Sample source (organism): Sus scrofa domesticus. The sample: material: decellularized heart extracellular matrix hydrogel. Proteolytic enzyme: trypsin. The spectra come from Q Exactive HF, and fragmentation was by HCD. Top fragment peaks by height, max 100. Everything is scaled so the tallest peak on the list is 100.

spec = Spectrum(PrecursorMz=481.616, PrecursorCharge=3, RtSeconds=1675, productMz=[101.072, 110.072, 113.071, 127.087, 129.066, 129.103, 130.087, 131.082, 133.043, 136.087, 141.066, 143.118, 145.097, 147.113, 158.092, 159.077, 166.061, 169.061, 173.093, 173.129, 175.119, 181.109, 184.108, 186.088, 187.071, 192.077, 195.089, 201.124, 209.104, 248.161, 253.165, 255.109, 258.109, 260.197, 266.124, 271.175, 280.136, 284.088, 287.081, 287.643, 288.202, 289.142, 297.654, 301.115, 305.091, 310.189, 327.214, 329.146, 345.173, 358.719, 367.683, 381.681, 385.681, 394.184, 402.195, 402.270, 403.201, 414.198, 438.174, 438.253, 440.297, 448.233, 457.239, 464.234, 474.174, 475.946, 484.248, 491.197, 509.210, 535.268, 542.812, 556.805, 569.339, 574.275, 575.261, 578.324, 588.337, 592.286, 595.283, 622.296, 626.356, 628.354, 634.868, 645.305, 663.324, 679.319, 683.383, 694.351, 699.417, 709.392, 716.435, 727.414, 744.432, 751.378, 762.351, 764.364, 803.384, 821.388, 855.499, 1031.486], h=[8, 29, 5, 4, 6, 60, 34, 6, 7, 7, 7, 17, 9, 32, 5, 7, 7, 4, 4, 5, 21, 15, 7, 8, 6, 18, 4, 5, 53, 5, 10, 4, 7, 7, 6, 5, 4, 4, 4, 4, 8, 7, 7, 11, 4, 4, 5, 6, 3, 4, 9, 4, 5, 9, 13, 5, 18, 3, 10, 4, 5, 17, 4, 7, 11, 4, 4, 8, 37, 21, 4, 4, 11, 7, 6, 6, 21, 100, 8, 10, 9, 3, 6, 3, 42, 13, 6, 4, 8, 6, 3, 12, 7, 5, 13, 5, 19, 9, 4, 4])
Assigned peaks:
147.113: y1
260.197: y2
402.270: y4
588.337: y6
716.435: y7
358.719: y7(2+)
327.214: b2
440.297: b3
569.339: b4
626.356: b5
727.414: b6
855.499: b7
556.805: b10(2+)
129.103: y1-H2O
130.087: y1-NH3
628.354: y12-NH3(2+)
310.189: b2-NH3
709.392: b6-H2O
143.118: a1
699.417: a6
475.946: precursor-NH3(3+)
Matches:
1. (cam)-IRIEGTKGEAALK - 55%
Neutral mass: 1441.826 Da